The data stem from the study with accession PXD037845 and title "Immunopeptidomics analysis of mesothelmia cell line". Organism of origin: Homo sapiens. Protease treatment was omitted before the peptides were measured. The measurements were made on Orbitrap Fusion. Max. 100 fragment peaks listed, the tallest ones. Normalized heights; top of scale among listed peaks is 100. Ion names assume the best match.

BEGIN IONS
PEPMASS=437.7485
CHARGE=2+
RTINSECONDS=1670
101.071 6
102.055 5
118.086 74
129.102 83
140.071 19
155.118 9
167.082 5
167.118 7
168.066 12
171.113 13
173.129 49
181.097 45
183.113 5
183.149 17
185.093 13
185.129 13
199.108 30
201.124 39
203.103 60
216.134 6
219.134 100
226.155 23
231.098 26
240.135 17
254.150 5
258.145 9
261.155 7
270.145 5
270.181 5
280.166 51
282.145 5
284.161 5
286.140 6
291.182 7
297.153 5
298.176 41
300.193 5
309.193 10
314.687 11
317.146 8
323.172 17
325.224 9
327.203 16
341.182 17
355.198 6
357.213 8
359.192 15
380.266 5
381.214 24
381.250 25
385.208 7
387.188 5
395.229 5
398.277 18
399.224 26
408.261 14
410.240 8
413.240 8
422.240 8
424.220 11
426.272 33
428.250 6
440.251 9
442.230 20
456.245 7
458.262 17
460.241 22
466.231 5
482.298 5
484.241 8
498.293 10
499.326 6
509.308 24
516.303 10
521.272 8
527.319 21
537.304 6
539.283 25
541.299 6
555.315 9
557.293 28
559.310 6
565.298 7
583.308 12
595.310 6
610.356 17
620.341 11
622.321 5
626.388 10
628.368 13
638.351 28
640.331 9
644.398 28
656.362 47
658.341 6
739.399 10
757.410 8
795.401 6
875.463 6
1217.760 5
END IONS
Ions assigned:
m/z 102.055: Imm-E
m/z 118.086: y1
m/z 201.124: y2-H2O
m/z 203.103: a2
m/z 219.134: y2
m/z 231.098: b2
m/z 270.145: b5-H2O(2+)
m/z 280.166: internal PTV-H2O
m/z 298.176: internal PTV
m/z 300.193: y3-H2O
m/z 309.193: internal KPT-H2O
m/z 327.203: internal KPT
m/z 341.182: b3-H2O
m/z 355.198: internal EKP
m/z 359.192: b3
m/z 399.224: internal PTVT
m/z 426.272: internal KPTV
m/z 428.250: a4
m/z 456.245: b4
m/z 498.293: y5-H2O
m/z 516.303: y5
m/z 539.283: b5-H2O
m/z 557.293: b5
m/z 626.388: y6-H2O
m/z 628.368: a6
m/z 638.351: b6-H2O
m/z 644.398: y6
m/z 656.362: b6
m/z 739.399: b7-H2O
m/z 757.410: b7
Shortlist:
1. TEKPTVTV | high
Modifications: none
Theoretical neutral mass: 873.4807 Da
Intensity explained: 46%
Backbone bonds with an ion: 6 of 7